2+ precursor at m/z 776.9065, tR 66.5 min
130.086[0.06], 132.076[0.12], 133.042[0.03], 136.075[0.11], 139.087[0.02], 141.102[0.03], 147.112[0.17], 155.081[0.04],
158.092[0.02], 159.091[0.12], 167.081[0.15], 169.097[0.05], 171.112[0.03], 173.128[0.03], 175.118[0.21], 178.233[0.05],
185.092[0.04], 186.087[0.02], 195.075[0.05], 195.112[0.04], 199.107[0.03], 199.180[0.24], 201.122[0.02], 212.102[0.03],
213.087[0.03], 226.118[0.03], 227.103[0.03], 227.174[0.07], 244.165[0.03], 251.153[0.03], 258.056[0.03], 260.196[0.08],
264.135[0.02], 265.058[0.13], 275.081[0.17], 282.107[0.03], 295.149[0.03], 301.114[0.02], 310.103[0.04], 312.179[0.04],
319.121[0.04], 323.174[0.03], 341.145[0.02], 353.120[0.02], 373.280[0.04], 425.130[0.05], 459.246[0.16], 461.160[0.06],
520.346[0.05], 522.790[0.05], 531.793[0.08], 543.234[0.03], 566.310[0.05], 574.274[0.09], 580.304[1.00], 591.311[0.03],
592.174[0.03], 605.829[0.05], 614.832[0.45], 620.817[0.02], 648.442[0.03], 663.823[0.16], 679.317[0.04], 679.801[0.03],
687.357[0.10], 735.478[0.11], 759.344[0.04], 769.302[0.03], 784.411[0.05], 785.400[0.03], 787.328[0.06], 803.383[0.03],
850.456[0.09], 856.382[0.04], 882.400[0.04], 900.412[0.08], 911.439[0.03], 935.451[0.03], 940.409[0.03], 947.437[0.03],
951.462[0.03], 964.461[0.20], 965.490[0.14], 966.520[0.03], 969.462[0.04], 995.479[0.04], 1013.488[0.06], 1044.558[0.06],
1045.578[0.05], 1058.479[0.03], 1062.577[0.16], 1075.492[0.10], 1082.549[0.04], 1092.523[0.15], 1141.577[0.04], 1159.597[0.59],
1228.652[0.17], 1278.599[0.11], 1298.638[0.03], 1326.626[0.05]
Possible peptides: {"IIPS(+79.97)PDDSKFLLK": "99%"}
PTMs: phosphorylation on S4
Monoisotopic mass: 1551.7950 Da
Precursor error: +2.2 ppm
Explained intensity: 26%
Precursor neutral mass: 1551.798 Da
Fragment matches:
y11-H3PO4(2+)	614.832
a2	199.180
y1	147.112
y11-H3PO4	1228.652
y9	1062.577
y11(2+)	663.823
y6	735.478
y2	260.196
y9(2+)	531.793
b2	227.174
y1-NH3	130.086
y9-H2O(2+)	522.790
y10-H3PO4(2+)	566.310
y4	520.346
y11	1326.626
b10-H3PO4	1082.549
y3	373.280
y5	648.442
Another precursor seems to contribute: NC(+57.02)WQNYLDFHR (2+, m/z 776.84): y1 175.118, b2 275.081, y2 312.179, y3 459.246, b3 461.160, y4 574.274, y5 687.357, y7 964.461, y8 1092.523, y9 1278.599

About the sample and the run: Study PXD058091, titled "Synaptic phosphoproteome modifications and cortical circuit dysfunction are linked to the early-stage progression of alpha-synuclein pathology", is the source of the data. Species: Mus musculus. Mice were injected in the cortex or striatum with mouse alpha-synuclein preformed fibrils (PFFs) or monomeric alpha-synuclein as control to model early synucleinopathy. Phosphoproteomics of sensorimotor cortex homogenates 3 months post-injection compares PFF- versus monomer-injected animals for each injection site. Protease used: trypsin. Setup: Orbitrap Fusion Lumos, HCD.